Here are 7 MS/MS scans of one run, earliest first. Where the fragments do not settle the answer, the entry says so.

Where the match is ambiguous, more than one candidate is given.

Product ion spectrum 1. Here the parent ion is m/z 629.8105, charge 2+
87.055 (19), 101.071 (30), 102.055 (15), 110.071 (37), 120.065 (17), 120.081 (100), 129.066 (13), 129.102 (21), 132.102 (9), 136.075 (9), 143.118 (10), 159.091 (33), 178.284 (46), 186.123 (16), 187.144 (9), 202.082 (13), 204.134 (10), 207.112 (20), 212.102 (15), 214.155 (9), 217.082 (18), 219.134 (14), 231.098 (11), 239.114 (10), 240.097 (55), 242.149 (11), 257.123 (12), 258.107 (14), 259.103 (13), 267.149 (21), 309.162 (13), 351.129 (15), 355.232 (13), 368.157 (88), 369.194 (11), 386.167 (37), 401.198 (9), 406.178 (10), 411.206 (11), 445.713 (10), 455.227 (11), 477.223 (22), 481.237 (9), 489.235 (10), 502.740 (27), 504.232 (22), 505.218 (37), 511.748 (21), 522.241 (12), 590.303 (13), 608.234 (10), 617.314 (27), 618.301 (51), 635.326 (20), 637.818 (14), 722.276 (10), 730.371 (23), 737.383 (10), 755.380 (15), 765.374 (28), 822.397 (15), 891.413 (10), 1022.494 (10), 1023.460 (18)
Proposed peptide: QQQHLFGSNVT
Match confidence: almost certain
Monoisotopic mass: 1257.6102 Da
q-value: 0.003
Protein's organism: Homo sapiens
Order taken from the database: Q3-H4, G7-N9
Matched peaks:
ion	m/z
y1	120.065
y2	219.134
y5	477.223
y7	737.383
b2	257.123
b4	522.241
b5	635.326
y1-H2O	102.055
b2-H2O	239.114
b2-NH3	240.097
b3-NH3	368.157
b4-H2O	504.232
b4-NH3	505.218
b5-H2O	617.314
b5-NH3	618.301
b5-H2O++	309.162
b6-NH3	765.374
b7-NH3	822.397
b7-H2O++	411.206
b9-NH3	1023.460
b9-H2O++	511.748
a1	101.071
int SN	202.082
int GSN	259.103
N immonium	87.055
H immonium	110.071
F immonium	120.081

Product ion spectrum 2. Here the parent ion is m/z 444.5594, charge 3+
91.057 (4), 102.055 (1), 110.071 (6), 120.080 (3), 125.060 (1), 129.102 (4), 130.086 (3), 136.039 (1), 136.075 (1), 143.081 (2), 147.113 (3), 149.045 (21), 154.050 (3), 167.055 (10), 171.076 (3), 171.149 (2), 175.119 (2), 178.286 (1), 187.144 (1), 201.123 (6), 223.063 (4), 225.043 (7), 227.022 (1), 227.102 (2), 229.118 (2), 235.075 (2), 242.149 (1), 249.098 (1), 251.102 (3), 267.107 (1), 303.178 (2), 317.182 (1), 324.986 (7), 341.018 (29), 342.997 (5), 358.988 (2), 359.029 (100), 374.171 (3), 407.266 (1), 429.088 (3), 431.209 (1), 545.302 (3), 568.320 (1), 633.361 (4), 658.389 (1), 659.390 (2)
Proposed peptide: SM(ox)VVEHPEFLK
Match confidence: about even
Matched peaks:
ion	m/z
y1	147.113
y3	407.266
y5	633.361
y5++	317.182
b2	235.075
y1-H2O	129.102
y1-NH3	130.086
b2-CH4SO	171.076
E immonium	102.055
H immonium	110.071
F immonium	120.080

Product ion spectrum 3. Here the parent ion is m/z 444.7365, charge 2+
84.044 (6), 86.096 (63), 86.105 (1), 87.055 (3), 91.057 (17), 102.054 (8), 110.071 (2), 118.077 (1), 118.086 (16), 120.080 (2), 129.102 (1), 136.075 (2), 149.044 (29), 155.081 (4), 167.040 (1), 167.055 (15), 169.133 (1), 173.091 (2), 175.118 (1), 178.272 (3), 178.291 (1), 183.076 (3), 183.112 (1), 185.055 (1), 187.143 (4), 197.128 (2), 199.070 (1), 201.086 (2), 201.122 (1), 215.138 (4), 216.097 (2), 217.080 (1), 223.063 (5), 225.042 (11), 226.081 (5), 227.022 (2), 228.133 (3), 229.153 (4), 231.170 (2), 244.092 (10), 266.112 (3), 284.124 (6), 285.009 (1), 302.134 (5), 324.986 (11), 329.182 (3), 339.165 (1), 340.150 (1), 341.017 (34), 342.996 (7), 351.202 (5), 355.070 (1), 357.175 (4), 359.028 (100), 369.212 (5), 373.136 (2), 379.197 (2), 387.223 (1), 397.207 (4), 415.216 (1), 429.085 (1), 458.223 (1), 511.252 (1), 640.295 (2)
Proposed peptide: EATINELV
Match confidence: more likely than not
Matched peaks:
ion	m/z
y1	118.086
y2	231.170
b2	201.086
b3	302.134
b4	415.216
b2-H2O	183.076
b3-H2O	284.124
b4-H2O	397.207
b5-H2O	511.252
b6-H2O	640.295
a1	102.054
a2	173.091
a4	387.223
int TIN	329.182
int INE-H2O	339.165
int INE	357.175
int TINE	458.223
E-H2O immonium	84.044
L/I immonium	86.096
N immonium	87.055

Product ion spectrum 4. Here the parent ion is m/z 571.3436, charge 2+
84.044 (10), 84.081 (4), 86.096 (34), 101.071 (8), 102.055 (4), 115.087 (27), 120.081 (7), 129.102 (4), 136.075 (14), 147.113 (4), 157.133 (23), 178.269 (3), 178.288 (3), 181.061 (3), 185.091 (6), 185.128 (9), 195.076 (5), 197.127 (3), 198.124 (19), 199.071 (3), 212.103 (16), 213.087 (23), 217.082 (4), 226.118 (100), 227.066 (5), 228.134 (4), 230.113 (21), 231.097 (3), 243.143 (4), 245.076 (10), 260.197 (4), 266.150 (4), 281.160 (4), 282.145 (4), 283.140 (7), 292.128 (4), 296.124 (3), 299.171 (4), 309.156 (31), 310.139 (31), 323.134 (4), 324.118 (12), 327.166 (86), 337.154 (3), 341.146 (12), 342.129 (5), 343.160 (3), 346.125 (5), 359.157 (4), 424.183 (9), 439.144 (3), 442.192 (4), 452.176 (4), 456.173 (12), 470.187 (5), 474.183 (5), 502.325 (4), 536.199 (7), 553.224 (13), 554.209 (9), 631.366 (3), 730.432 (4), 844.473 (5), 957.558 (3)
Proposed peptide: ALLNVELELK
Match confidence: highly likely
Monoisotopic mass: 1140.6754 Da
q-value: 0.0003
Protein's organism: Homo sapiens
Order taken from the database: A1-L2, L7-E8
Matched peaks:
ion	m/z
y1	147.113
y2	260.197
y4	502.325
y5	631.366
y6	730.432
y7	844.473
y8	957.558
b2	185.128
y1-H2O	129.102
a2	157.133
E-H2O immonium	84.044
K-NH3 immonium	84.081
L/I immonium	86.096
E immonium	102.055

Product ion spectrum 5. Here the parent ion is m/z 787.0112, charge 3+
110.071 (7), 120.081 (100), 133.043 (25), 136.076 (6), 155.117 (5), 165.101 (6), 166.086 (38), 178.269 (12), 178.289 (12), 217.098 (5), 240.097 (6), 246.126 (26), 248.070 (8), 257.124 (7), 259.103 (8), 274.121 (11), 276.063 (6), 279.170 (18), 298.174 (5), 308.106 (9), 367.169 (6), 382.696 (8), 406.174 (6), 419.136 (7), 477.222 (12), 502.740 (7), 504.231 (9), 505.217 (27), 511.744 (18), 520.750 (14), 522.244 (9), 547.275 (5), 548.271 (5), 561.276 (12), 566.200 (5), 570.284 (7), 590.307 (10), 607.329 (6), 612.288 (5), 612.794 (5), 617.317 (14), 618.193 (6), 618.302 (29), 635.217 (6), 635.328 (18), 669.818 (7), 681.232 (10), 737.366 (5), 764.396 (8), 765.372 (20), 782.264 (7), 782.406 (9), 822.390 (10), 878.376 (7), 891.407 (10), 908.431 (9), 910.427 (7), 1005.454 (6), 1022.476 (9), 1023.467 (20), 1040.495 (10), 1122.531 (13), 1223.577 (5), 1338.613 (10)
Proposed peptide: QQQHLFGSNVTDC(cam)SGNFC(cam)LF
Match confidence: highly likely
Monoisotopic mass: 2358.0158 Da
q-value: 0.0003
Protein's organism: Homo sapiens
Order taken from the database: Q3-H4, F6-N9, T11-C18
Matched peaks:
ion	m/z
y1	166.086
y2	279.170
b2	257.124
b4	522.244
b5	635.328
b9	1040.495
b9++	520.750
b10++	570.284
b2-NH3	240.097
b3-H2O	367.169
b4-H2O	504.231
b4-NH3	505.217
b5-H2O	617.317
b5-NH3	618.302
b6-NH3	765.372
b6-H2O++	382.696
b7-NH3	822.390
b8-H2O	908.431
b9-H2O	1022.476
b9-NH3	1023.467
b9-H2O++	511.744
b10-NH3	1122.531
b10-H2O++	561.276
b11-NH3	1223.577
b11-NH3++	612.288
b12-NH3	1338.613
b16-H2O++	878.376
a5	607.329
int C(cam)L-CO	246.126
int C(cam)S	248.070
int GSN	259.103
int C(cam)L	274.121
int DC(cam)	276.063
int FC(cam)	308.106
int FGSN	406.174
int C(cam)SGN	419.136
H immonium	110.071
F immonium	120.081
C(cam) immonium	133.043
b11-NH3++ iso1	612.794

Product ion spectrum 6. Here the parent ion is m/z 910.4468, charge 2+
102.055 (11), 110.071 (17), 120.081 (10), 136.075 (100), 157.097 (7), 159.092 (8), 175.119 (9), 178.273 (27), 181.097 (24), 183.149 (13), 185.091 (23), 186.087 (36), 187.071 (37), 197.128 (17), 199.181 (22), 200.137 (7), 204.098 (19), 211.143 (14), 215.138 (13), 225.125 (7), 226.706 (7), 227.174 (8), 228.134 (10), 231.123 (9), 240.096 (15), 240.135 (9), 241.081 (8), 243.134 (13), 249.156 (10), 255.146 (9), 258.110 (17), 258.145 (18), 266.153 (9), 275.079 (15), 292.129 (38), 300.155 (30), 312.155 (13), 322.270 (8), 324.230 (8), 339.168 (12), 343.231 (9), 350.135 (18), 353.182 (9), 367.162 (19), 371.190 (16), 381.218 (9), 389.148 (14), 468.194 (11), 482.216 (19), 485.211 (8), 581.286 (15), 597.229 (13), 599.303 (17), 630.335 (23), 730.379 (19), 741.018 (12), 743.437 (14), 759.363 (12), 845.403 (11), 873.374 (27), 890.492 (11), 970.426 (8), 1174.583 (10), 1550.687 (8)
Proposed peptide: ELEQVC(cam)NPIISGLYQG
Match confidence: highly likely
Monoisotopic mass: 1818.8822 Da
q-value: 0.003
Protein's organism: Homo sapiens
Order taken from the database: E1-L2, E3-V5, C6-N7, I9-L13, Q15-G16
Matched peaks:
ion	m/z
y2	204.098
y3	367.162
b2	243.134
b5	599.303
b7	873.374
b8	970.426
y2-H2O	186.087
y2-NH3	187.071
y3-NH3	350.135
b2-H2O	225.125
b5-H2O	581.286
a1	102.055
a2	215.138
int ISG-H2O	240.135
int ISG	258.145
int PII	324.230
int LEQ-H2O	353.182
int LEQ	371.190
Y immonium	136.075

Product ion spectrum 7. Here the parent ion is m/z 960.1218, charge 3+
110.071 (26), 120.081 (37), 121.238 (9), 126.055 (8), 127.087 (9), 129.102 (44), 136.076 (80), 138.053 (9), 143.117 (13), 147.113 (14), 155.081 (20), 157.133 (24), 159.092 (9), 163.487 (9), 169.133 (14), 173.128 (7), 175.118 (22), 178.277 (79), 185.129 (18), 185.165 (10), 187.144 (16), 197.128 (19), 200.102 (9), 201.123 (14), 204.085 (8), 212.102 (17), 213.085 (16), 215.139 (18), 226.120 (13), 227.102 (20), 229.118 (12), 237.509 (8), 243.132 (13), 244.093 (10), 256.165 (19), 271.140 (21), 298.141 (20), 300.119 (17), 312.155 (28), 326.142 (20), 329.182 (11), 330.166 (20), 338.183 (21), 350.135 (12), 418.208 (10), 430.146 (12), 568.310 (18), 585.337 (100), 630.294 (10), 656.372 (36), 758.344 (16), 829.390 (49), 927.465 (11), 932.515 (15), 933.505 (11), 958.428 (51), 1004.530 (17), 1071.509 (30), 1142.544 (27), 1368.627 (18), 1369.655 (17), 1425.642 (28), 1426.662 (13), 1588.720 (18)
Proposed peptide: AAQFFVESPDVVYGPEAIEAQYEYR
Match confidence: almost certain
Monoisotopic mass: 2877.3497 Da
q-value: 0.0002
Protein's organism: Homo sapiens
Order taken from the database: A1-Q3, F5-V12, P15-E16, Y22-E23
Matched peaks:
ion	m/z
y1	175.118
y2	338.183
y4	630.294
y5	758.344
y6	829.390
y7	958.428
y8	1071.509
y9	1142.544
y11	1368.627
y12	1425.642
y13	1588.720
b3	271.140
b4	418.208
int PEA	298.141
int SPD	300.119
int PDV	312.155
F immonium	120.081
Y immonium	136.076

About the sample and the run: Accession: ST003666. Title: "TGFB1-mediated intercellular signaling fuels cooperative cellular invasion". The material is from Homo sapiens. Sample details: material: conditioned medium; strain: leader subpopulation. The peptides result from digestion with trypsin. Data were collected with HCD fragmentation on Thermo Orbitrap Fusion Lumos Tribrid.